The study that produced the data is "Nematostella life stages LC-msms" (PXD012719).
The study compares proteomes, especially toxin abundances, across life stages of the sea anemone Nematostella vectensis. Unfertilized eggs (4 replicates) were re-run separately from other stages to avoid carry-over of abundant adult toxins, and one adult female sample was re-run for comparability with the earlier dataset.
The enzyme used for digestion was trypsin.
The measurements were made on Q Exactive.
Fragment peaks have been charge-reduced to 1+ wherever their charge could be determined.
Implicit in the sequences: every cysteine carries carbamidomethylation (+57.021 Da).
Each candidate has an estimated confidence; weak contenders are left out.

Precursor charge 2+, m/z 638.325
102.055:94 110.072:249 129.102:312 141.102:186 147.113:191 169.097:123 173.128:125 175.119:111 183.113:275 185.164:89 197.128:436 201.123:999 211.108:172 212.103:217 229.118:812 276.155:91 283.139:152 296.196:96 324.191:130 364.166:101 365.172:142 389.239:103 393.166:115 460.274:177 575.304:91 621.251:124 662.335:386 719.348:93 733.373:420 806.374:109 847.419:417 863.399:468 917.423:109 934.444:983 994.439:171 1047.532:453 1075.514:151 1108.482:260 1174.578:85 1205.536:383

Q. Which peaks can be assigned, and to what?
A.
102.055 → a1
129.102 → y1-18
147.113 → y1
201.123 → a2
211.108 → b2-18
229.118 → b2
276.155 → y2
324.191 → b3-18
389.239 → y3
460.274 → y4
575.304 → y5
662.335 → y6
733.373 → y7
847.419 → y8
917.423 → y9-17
934.444 → y9
1047.532 → y10

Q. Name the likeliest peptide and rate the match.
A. EVISNASDALEK, 0.99

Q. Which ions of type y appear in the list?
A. y1, y2, y3, y4, y5, y6, y7, y8, y9 and y10.

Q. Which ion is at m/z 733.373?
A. mz=733.373; ion=y7; description=the last 7 residues (ASDALEK), charge 1+